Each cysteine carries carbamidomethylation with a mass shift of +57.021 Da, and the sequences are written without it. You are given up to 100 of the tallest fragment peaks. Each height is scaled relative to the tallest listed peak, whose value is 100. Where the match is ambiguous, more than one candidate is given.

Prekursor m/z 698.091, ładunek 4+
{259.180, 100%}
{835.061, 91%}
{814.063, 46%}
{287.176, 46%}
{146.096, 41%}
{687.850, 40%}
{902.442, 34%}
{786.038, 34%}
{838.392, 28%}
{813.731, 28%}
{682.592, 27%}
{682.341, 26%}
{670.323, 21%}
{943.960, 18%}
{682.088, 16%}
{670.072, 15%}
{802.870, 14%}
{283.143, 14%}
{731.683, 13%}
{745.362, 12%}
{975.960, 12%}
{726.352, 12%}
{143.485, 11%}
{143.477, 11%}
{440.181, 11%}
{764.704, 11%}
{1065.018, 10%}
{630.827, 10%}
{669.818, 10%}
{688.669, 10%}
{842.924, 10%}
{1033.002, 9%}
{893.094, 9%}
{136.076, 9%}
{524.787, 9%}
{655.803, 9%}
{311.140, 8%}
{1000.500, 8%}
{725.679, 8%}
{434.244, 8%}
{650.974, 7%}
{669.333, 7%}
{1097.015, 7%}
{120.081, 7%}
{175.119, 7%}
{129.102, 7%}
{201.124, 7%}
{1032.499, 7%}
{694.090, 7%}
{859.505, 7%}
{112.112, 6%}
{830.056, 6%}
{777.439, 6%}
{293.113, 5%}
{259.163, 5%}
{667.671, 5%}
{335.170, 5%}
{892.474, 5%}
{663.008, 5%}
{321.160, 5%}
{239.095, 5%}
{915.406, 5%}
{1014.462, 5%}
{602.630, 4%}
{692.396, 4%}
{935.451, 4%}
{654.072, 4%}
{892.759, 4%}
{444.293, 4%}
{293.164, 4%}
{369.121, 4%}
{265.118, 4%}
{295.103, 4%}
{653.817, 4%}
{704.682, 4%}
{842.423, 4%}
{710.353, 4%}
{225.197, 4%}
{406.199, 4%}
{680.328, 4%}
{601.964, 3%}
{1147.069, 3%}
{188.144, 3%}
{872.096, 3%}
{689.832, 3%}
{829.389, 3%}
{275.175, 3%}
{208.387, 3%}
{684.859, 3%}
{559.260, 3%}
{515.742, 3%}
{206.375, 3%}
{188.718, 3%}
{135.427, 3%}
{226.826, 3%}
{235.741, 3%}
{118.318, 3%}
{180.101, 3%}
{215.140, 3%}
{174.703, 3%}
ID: [Delta:H(2)C(2)]-LFFYEIM[Oxidation]KADDNPDRDWFGVIR (moderate)
Observed mass: 2788.335 Da
Assigned peaks:
* 175.119 = y1
* 444.293 = y4
* 777.439 = y6
* 892.474 = y7
* 524.787 = y8^2
* 630.827 = y10^2
* 687.850 = y11^2
* 745.362 = y12^2
* 802.870 = y13^2
* 838.392 = y14^2
* 559.260 = y14^3
* 902.442 = y15^2
* 601.964 = y15^3
* 975.960 = y16^2
* 650.974 = y16^3
* 1032.499 = y17^2
* 688.669 = y17^3
* 1097.015 = y18^2
* 731.683 = y18^3
* 786.038 = y19^3
* 835.061 = y20^3
* 287.176 = b2
* 434.244 = b3
* 726.352 = b5
* 829.389 = y14-H2O^2
* 943.960 = y16-CH4SO^2
* 1000.500 = y17-CH4SO^2
* 1065.018 = y18-CH4SO^2
* 112.112 = a1
* 259.180 = a2
* 682.088 = parent-CH4SO^4
* 265.118 = YE-CO internal
* 283.143 = FY-CO internal
* 293.113 = YE internal
* 311.140 = FY internal
* 406.199 = YEI internal
* 440.181 = FYE internal
* 120.081 = imm(F)
* 136.076 = imm(Y)
* 682.341 = parent-CH4SO^4 iso1
* 682.592 = parent-CH4SO^4 iso2
* 1033.002 = y17^2 iso1

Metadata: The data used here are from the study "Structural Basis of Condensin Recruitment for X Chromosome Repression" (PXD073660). Taxonomy: Caenorhabditis elegans. Experimental condition: treatment: BS3 cross-linking; dose: 0.5 mM BS3; extract: in-gel trypsin digest of cross-linked bands. Peptides were produced with trypsin as the protease. The mass spectrometer used for acquisition was Orbitrap Ascend.